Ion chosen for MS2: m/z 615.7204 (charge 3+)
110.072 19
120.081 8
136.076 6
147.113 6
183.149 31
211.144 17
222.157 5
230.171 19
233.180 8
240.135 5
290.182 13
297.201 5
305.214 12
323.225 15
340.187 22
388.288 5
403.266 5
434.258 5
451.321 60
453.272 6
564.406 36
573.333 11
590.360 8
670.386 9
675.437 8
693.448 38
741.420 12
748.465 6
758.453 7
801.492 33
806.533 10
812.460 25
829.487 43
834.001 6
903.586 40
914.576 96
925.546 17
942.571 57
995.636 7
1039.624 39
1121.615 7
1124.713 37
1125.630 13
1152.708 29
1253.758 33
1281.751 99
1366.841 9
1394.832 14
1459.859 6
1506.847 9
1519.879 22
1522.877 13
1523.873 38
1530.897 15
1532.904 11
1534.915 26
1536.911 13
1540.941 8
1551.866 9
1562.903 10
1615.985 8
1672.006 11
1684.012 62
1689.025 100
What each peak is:
451.321 → y1 +K(tmtpro)
564.406 → y2 +I
693.448 → y3 +E
806.533 → y4 +I
903.586 → y5 +P
434.258 → b1 +(tmtpro)-E
590.360 → b2 +R
758.453 → b4 +PA
829.487 → b5 +A
942.571 → b6 +I
1039.624 → b7 +P
1152.708 → b8 +I
1281.751 → b9 +E
1394.832 → b10 +I
675.437 → y3-18
573.333 → b2-17
670.386 → b3-17
741.420 → b4-17
812.460 → b5-17
925.546 → b6-17
801.492 → a5
914.576 → a6
1124.713 → a8
1253.758 → a9
1366.841 → a10
183.149 → internal-IP-28
211.144 → internal-IP
240.135 → internal-PAA
340.187 → internal-PIE
453.272 → internal-IPIE
305.214 → cleaved tag
Top hit: (tmtpro)-ERPAAIPIEIK(tmtpro) (confidence 99%)
Modifications: a TMTpro tag on the N-terminus and a TMTpro tag on K11; Molecular formula: C72[13C]14H147N17[15N]4O22; Precursor mass error: +0.7 ppm; Bonds covered: 9 of 10; Protein: Serine/threonine-protein kinase 38-like (STK38L, Q9Y2H1); Residues: 393-403; Protein's organism: Homo sapiens; Neutral mass: 1844.139 Da; Order not shown by the fragments: P3-A4

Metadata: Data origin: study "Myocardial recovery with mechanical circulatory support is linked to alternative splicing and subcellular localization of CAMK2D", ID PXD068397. The analysed material came from Homo sapiens. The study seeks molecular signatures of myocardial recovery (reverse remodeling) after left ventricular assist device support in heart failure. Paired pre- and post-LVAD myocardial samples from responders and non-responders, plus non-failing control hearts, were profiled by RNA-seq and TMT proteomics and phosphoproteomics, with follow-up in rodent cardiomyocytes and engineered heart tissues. The digesting enzyme was trypsin. Mass spectrometer: Q Exactive HF-X. Fragments with a clear isotope pattern were recalculated as singly charged ions.